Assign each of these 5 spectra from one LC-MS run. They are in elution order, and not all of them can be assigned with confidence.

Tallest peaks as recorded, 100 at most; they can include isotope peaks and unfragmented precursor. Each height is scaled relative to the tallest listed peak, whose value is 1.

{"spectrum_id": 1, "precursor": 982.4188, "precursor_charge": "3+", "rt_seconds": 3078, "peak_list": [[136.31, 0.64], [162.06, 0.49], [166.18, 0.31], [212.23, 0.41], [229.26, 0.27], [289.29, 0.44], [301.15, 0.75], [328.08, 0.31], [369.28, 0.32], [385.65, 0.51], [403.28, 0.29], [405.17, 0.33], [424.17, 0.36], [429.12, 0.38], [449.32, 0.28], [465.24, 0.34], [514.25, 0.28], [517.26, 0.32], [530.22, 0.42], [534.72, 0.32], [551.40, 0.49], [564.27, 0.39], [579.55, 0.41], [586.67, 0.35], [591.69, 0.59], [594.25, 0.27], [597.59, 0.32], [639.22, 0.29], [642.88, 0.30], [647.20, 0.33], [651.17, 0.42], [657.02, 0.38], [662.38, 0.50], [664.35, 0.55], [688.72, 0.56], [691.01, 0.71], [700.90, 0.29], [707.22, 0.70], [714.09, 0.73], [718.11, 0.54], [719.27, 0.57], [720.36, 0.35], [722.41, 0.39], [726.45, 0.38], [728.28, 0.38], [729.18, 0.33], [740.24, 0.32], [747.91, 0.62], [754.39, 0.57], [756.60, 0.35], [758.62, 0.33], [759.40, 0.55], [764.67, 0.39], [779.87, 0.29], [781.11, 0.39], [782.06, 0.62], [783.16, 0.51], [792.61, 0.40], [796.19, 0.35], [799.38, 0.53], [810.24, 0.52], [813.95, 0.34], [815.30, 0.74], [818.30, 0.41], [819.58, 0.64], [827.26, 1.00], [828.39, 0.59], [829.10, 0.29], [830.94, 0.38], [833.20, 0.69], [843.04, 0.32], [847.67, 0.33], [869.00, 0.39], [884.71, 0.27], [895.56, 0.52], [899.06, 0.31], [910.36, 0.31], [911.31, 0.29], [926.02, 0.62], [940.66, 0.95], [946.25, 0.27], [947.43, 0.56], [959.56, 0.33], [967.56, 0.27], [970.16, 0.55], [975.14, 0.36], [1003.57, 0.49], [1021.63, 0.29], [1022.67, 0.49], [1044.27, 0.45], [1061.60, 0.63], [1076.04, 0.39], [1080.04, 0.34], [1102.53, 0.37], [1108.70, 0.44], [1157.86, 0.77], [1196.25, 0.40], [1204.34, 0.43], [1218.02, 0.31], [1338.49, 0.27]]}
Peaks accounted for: 827.26 [b7] | 1157.86 [b21++] | 301.15 [b2] | 833.20 [y7] | 1061.60 [y9] | 719.27 [y6] | 947.43 [y8] | 1003.57 [y18++] | 289.29 [y2] | 429.12 [b3] | 720.36 [y6 iso1] | 517.26 [y4] | 639.22 [b5-H2O] | 403.28 [y3] | 946.25 [y17++]
Interpretation: YHQNNGIINNDGSNNNDNNNSN[Deamidated]NNNR
Confidence: 40%
Close rivals: YHQNNGIINNDGSNNNDNNN[Deamidated]SNNNNR, 40%; YHQNNGIINNDGSNNNDNNNSNN[Deamidated]NNR, 5%; anything else, 15%
The doubt is over which residue is modified.

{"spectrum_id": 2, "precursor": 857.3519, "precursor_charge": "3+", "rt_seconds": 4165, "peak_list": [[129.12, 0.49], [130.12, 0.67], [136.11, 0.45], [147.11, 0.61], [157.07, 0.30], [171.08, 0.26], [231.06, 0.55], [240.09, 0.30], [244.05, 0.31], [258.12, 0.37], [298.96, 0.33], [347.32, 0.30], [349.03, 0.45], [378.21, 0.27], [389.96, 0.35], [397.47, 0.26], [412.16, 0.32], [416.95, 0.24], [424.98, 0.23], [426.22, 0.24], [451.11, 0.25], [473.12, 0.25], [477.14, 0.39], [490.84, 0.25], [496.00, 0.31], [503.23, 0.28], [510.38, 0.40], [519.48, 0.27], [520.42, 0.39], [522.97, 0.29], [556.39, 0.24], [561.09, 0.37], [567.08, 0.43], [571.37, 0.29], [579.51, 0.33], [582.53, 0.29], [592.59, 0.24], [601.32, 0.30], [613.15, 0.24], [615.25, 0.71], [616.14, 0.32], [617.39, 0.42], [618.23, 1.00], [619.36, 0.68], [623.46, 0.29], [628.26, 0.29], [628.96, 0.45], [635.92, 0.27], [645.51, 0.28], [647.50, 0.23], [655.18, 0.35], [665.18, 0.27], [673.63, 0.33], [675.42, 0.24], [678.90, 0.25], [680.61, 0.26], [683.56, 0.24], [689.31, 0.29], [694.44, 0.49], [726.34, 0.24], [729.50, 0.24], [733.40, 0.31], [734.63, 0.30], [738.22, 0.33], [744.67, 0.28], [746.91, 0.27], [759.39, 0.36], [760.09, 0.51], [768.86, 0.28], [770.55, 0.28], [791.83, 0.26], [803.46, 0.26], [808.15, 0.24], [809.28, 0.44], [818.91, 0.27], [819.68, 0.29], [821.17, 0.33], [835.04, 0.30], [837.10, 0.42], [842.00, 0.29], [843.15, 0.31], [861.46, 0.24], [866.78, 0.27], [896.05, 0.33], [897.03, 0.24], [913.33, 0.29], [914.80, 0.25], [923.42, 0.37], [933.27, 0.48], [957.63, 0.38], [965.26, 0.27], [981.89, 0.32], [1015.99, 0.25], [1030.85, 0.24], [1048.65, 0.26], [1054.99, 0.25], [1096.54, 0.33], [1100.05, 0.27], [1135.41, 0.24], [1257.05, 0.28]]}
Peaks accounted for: 618.23 [y6] | 147.11 [y1] | 129.12 [a1 or y1-H2O] | 933.27 [y9] | 349.03 [y3] | 136.11 [Y immonium] | 673.63 [b11++] | 1096.54 [y10] | 733.40 [y7] | 157.07 [b2++] | 503.23 [y5-H2O] | 818.91 [b13++] | 1015.99 [b17-H2O++] | 613.15 [y11++ or b15+++]
Interpretation: RRNSM[Oxidation]DDAS[Phospho]TDQYSLDPGDSDK with an M+1 precursor
Confidence: 55%
Close rivals: RRNSM[Oxidation]DDAST[Phospho]DQYSLDPGDSDK with an M+1 precursor, 25%; RRNS[Phospho]M[Oxidation]DDASTDQYSLDPGDSDK with an M+1 precursor, 10%
The doubt is over which residue is modified.

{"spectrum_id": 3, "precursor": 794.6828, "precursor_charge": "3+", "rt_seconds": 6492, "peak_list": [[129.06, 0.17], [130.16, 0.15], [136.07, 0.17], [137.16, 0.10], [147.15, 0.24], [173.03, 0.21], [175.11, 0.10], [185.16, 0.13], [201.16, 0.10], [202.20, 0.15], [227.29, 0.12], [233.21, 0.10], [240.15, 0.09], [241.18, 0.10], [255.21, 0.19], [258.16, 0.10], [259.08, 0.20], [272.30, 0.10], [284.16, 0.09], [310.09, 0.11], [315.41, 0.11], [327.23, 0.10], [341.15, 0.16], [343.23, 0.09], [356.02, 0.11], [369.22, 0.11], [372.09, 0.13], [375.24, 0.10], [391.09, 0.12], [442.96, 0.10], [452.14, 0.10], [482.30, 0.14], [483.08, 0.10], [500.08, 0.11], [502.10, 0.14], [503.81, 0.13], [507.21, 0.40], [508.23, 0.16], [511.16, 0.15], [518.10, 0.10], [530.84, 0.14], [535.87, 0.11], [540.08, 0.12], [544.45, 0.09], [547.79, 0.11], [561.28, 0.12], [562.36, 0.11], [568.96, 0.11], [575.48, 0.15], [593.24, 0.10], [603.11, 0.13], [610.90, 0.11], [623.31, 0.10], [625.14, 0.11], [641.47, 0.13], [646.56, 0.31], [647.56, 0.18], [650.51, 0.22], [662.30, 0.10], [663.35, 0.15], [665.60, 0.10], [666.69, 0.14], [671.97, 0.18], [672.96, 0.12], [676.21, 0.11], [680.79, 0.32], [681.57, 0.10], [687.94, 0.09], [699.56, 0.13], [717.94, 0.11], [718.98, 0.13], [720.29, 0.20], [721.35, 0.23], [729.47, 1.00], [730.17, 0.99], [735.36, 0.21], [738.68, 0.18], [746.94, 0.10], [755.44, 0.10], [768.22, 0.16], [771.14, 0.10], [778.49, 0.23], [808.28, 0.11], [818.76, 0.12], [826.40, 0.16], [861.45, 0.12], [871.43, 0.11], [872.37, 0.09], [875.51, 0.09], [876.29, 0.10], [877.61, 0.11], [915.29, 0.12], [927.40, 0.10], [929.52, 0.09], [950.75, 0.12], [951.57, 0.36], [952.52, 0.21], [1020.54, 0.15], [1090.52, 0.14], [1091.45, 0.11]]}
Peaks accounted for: 730.17 [y13++] | 680.79 [y13-H3PO4++ or y12++] | 778.49 [y14++] | 259.08 [b3] | 136.07 [Y immonium] | 826.40 [b7] | 341.15 [y3-H3PO4] | 202.20 [b2] | 663.35 [b6] | 1090.52 [y19++] | 372.09 [b4] | 662.30 [y6-H3PO4] | 175.11 [y1] | 272.30 [y2]
Interpretation: NSGLQYYPPDQSPSSSFSS[Phospho]PR with an M+1 precursor
Confidence: 45%
Close rivals: NSGLQYYPPDQS[Phospho]PSSSFSSPR with an M+1 precursor, 40%; NSGLQYYPPDQSPSSS[Phospho]FSSPR with an M+1 precursor, 5%
The doubt is over which residue is modified.

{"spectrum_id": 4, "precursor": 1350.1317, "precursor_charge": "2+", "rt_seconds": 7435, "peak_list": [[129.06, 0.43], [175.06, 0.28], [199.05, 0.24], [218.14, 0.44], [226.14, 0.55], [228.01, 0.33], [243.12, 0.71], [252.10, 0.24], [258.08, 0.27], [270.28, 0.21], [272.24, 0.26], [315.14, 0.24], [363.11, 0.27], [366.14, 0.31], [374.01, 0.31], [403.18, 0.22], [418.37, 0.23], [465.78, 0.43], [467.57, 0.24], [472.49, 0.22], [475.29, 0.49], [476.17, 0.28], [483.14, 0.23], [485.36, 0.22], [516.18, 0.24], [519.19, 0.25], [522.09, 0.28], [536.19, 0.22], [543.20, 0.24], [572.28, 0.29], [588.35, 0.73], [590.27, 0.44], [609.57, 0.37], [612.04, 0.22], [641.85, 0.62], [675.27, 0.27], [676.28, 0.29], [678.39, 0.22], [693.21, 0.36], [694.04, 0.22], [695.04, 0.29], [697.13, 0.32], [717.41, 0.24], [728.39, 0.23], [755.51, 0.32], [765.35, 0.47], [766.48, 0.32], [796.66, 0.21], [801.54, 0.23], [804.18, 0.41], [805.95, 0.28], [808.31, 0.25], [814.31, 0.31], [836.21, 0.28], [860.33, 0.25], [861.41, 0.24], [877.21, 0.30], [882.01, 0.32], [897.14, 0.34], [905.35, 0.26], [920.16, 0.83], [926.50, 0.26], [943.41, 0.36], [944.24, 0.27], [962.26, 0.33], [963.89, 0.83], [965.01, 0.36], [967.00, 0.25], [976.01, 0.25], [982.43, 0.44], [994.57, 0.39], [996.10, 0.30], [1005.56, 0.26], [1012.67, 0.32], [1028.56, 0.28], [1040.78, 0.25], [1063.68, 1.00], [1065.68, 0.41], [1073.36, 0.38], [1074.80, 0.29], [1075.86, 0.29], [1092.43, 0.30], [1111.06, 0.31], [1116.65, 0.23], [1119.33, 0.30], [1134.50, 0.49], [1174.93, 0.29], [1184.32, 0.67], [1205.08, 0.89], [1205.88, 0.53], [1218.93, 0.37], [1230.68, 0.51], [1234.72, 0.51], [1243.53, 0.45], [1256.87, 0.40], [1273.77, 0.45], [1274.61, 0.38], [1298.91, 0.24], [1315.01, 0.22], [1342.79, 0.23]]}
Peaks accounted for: 1063.68 [y11 or b20-H3PO4++] | 588.35 [y6] | 475.29 [y5] | 1273.77 [y13] | 218.14 [y2] | 129.06 [y1-H2O] | 1274.61 [y13 iso1] | 693.21 [b6] | 897.14 [y18-H3PO4++] | 676.28 [b6-NH3] | 175.06 [b2] | 675.27 [b6-H2O] | 808.31 [b7] | 717.41 [y7] | 418.37 [y4] | 1342.79 [y14-H3PO4]
Interpretation: SSLNKYDS[Phospho]PVSS[Phospho]PITSASELGSIAK with an M+1 precursor
Confidence: 45%
Close rivals: SSLNKYDSPVS[Phospho]S[Phospho]PITSASELGSIAK with an M+1 precursor, 30%; SSLNKYDS[Phospho]PVS[Phospho]SPITSASELGSIAK with an M+1 precursor, 20%
The doubt is over which residue is modified.

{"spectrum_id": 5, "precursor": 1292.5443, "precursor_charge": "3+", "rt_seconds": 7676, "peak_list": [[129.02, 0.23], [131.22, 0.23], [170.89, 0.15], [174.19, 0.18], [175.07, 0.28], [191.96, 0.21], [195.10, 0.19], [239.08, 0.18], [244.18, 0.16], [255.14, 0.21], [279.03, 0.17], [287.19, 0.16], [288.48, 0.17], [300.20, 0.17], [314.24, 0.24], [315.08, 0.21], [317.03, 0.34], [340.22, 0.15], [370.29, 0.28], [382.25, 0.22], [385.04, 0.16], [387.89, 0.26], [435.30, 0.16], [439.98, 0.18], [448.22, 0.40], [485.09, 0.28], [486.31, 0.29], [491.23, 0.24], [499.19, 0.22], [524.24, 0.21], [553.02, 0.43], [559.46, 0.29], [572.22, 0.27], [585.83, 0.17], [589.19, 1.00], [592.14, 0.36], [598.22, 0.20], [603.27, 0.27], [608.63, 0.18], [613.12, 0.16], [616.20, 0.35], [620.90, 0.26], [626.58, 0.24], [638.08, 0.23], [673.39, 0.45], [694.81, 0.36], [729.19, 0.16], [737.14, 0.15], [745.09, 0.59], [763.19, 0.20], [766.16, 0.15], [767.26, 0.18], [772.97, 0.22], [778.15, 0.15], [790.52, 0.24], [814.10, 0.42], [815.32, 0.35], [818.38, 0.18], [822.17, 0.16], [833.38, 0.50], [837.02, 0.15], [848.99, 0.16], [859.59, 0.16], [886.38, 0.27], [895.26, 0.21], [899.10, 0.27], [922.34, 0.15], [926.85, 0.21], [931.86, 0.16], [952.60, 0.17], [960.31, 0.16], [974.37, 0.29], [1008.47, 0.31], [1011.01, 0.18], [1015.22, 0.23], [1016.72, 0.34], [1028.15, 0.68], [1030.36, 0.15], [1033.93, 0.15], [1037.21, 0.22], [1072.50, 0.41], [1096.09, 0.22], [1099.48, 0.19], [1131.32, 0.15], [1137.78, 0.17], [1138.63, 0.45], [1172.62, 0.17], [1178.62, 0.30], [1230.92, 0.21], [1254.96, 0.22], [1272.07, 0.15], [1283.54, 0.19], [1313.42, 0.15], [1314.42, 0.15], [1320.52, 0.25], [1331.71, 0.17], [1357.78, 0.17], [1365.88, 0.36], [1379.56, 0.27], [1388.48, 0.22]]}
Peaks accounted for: 589.19 [y5] | 745.09 [y13++] | 833.38 [y7] | 553.02 [y9++] | 317.03 [b4] | 1016.72 [y18++] | 175.07 [y1 or b2] | 899.10 [b9] | 572.22 [b7-H3PO4 or y5-NH3] | 1388.48 [y25++] | 1099.48 [b11] | 767.26 [b8-NH3] | 952.60 [y17++] | 859.59 [y15++] | 766.16 [b8-H2O] | 1030.36 [b21-H3PO4++]
Interpretation: SSAAAS[Phospho]DNDSIDAISDLEEDANDGLVDRDEDEGVER with an M+1 precursor
Confidence: 35%
Close rivals: SSAAASDNDSIDAIS[Phospho]DLEEDANDGLVDRDEDEGVER with an M+1 precursor, 20%; S[Phospho]SAAASDNDSIDAISDLEEDANDGLVDRDEDEGVER with an M+1 precursor, 10%; SSAAASDNDS[Phospho]IDAISDLEEDANDGLVDRDEDEGVER with an M+1 precursor, 10%; anything else, 25%
The doubt is over which residue is modified.

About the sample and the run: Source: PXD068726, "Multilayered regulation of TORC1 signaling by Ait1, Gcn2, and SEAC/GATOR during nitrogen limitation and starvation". The sample is from Saccharomyces cerevisiae. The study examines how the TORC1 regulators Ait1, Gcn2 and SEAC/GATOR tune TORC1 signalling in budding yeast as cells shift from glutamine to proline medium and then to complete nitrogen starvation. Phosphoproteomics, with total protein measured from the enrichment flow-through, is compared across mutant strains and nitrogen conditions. Protein digestion was performed with trypsin. The spectra were recorded on Orbitrap Fusion Lumos. Fragment masses are of low resolution, good to about 0.5 m/z.